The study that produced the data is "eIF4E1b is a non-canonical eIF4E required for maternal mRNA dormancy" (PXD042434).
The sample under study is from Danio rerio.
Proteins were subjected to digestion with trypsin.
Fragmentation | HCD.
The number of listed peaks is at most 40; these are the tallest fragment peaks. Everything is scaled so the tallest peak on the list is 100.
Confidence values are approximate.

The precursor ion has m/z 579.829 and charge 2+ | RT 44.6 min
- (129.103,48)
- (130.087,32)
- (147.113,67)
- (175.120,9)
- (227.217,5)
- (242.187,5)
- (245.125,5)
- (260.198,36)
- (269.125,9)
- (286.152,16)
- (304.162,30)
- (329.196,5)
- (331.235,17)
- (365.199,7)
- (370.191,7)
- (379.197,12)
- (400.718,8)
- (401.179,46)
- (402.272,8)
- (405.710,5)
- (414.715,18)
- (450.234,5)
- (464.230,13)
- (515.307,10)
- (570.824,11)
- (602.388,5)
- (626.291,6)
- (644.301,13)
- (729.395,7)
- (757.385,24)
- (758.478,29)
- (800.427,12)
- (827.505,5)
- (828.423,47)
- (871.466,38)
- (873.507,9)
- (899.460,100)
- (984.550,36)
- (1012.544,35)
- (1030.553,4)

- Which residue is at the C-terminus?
  Lysine, K.

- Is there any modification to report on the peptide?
  Yes, it has deamidation on N3.

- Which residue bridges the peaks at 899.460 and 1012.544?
  The difference is 113.084, which corresponds to leucine or isoleucine (L/I), residue mass 113.084.

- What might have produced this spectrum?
  ERN(+0.98)GVSLAALK (confidence 99%)

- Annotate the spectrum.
  147.113 y1+ | 260.198 y2+ | 331.235 y3+ | 402.272 y4+ | 602.388 y6+ | 758.478 y8+ | 873.507 y9+ | 515.307 y10++ | 286.152 b2+ | 401.179 b3+ | 644.301 b6+ | 757.385 b7+ | 379.197 b7++ | 828.423 b8+ | 414.715 b8++ | 899.460 b9+ | 450.234 b9++ | 1012.544 b10+ | 129.103 y1-H2O+ | 130.087 y1-NH3+ | 242.187 y2-H2O+ | 269.125 b2-NH3+ | 626.291 b6-H2O+ | 370.191 b7-H2O++ | 405.710 b8-H2O++ | 729.395 a7+ | 800.427 a8+ | 871.466 a9+ | 984.550 a10+ | 570.824 precursor-H2O++

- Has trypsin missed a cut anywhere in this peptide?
  Uncut after R2; total 1.

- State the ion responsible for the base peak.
  The signal at m/z 899.460 corresponds to b9+, namely the first 9 residues (ERNGVSLAA), charge 1+.